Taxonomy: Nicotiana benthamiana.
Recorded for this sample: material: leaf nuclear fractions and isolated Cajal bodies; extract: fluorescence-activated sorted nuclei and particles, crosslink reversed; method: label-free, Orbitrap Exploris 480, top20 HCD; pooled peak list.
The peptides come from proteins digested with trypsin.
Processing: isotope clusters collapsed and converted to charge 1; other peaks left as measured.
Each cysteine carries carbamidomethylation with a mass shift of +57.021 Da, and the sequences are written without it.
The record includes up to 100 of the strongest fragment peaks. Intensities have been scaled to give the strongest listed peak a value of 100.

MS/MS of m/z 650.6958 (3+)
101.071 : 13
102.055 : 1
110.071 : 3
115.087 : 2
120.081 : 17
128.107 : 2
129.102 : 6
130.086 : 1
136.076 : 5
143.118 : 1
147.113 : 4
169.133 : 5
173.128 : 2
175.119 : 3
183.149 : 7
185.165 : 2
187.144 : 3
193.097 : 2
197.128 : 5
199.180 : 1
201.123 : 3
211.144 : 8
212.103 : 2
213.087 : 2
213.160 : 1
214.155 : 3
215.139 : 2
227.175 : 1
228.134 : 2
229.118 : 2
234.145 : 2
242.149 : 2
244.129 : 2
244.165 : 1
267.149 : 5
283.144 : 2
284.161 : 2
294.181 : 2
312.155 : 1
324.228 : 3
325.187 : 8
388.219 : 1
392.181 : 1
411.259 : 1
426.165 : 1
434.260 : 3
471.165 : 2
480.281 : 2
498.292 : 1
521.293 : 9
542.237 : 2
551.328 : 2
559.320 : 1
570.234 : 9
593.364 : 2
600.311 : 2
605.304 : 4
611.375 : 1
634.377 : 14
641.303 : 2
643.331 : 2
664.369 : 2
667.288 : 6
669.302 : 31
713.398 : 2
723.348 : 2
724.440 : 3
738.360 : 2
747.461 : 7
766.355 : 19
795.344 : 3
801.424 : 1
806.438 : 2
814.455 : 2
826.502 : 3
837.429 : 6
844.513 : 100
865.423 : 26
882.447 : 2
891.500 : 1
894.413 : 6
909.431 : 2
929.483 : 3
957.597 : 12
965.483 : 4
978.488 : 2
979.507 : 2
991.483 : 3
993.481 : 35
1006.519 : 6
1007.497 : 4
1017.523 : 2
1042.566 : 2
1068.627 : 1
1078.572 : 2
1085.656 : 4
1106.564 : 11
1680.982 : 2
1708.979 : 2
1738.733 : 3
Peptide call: GEM(+15.99)HVVPVQLPLISSLSK - very strong
PTMs: oxidation on M3; Elemental formula: C87H148N22O26S; Precursor error: -0.0 ppm; Explained intensity: 74%; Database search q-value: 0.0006; Neutral mass: 1949.066 Da; Order not fixed by the main ion series: G1-H4, S15-L16
Assignments: 101.07 is Imm-Q | 102.06 is Imm-E | 110.07 is Imm-H | 129.10 is y1-18 | 130.09 is y1-17 | 147.11 is y1 | 169.13 is int(VP-28) | 173.13 is int(IS-28) | 183.15 is int(LP-28) | 197.13 is int(VP) | 199.18 is int(LI-28) | 201.12 is int(IS) | 211.14 is int(LP) | 214.16 is int(QL-28) | 227.18 is int(LI) | 228.13 is int(VQ) | 234.15 is y2 | 242.15 is int(QL) | 324.23 is int(LPL) | 325.19 is int(PVQ) | 411.26 is int(PLIS) | 434.26 is y4 | 471.17 is b4 | 498.29 is int(PLISS) | 521.29 is y5 | 542.24 is a5 | 570.23 is b5 | 605.30 is b6-64 | 611.38 is int(PLISSL) | 634.38 is y6 | 641.30 is a6 | 669.30 is b6 | 738.36 is a7 | 747.46 is y7 | 766.36 is b7 | 801.42 is b8-64 | 826.50 is y8-18 | 837.43 is a8 | 844.51 is y8 | 865.42 is b8 | 929.48 is b9-64 | 957.60 is y9 | 965.48 is a9 | 993.48 is b9 | 1042.57 is b10-64 | 1068.63 is y10-17 | 1078.57 is a10 | 1085.66 is y10 | 1106.56 is b10